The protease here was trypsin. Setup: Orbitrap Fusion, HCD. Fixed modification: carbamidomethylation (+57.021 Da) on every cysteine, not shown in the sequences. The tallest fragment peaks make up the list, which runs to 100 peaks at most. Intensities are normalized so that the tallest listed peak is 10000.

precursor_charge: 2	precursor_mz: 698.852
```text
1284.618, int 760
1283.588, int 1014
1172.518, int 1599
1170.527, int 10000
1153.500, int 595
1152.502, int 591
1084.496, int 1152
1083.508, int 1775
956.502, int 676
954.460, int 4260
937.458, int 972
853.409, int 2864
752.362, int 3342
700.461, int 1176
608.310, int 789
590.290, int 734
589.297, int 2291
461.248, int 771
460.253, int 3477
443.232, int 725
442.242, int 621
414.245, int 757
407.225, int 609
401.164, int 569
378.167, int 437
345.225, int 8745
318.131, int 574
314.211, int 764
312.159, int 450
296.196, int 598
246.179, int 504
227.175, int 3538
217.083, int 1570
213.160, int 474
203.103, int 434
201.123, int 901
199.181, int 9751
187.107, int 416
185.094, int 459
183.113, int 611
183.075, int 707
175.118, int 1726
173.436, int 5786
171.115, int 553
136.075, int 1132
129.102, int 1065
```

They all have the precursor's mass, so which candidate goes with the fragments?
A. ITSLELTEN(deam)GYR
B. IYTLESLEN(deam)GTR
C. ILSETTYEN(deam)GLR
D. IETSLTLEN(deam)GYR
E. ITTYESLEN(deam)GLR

The answer is ILSETTYEN(deam)GLR, option C. b and y ions with a match: 3 for A, 2 for B, 12 for C, 4 for D and 6 for E.

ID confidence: near certain, 99%
Annotation:
175.118 → y1+ +R
345.225 → y3+ +GL
460.253 → y4+ +N(deam)
589.297 → y5+ +E
752.362 → y6+ +Y
853.409 → y7+ +T
954.460 → y8+ +T
1083.508 → y9+ +E
1170.527 → y10+ +S
227.175 → b2+ +IL
314.211 → b3+ +S
937.458 → b8+
442.242 → y4-H2O+
443.232 → y4-NH3+
1152.502 → y10-H2O+
1153.500 → y10-NH3+
296.196 → b3-H2O+
199.181 → a2+
171.115 → internal GL
183.113 → internal LS-H2O
185.094 → internal TT-H2O
201.123 → internal LS
203.103 → internal TT
217.083 → internal SE
318.131 → internal SET
136.075 → imm. Y